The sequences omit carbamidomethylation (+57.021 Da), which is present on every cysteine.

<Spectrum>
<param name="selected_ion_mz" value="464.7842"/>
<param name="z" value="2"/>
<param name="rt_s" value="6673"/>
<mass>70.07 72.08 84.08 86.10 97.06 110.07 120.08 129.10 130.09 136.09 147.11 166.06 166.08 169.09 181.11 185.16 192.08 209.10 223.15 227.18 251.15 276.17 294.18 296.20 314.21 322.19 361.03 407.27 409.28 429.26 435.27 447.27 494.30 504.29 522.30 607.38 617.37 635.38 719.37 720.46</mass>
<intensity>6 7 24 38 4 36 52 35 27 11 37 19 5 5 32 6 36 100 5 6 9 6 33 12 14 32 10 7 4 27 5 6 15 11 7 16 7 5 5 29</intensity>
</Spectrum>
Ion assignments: 147.11 is y1, 294.18 is y2, 407.27 is y3, 494.30 is y4, 607.38 is y5, 720.46 is y6, 429.26 is y7^2, 209.10 is b2, 322.19 is b3, 435.27 is b4, 522.30 is b5, 635.38 is b6, 129.10 is y1-H2O, 130.09 is y1-NH3, 276.17 is y2-H2O, 504.29 is b5-H2O, 617.37 is b6-H2O, 181.11 is a2, 223.15 is HL-CO internal, 227.18 is LL internal, 251.15 is HL internal, 296.20 is LLS-H2O internal, 314.21 is LLS internal, 84.08 is Imm-K-NH3, 86.10 is Imm-L/I, 110.07 is Imm-H, 120.08 is Imm-F
ID: AHLLSLFK, 99%
Formula: C45H73N11O10; Calculated mass: 927.5542 Da; Bonds covered: 7 of 7; Taxon: Mus musculus; Cleavage: one end was not made by the enzyme; Residues the ladder does not order: none

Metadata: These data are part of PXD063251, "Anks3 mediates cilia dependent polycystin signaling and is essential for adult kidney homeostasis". The sample derives from Mus musculus. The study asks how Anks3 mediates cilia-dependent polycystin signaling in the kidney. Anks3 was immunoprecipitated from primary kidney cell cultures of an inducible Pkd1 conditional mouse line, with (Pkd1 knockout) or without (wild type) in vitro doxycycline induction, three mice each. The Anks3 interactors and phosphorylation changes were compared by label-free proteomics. Conditions of this sample: strain: Pkd1 flox/flox; Pax8rtTA; TetOCre; material: primary kidney cell culture; extract: anti-Anks3 immunoprecipitate, 75 kDa gel band. Digest: trypsin. The instrument used was Q Exactive Plus.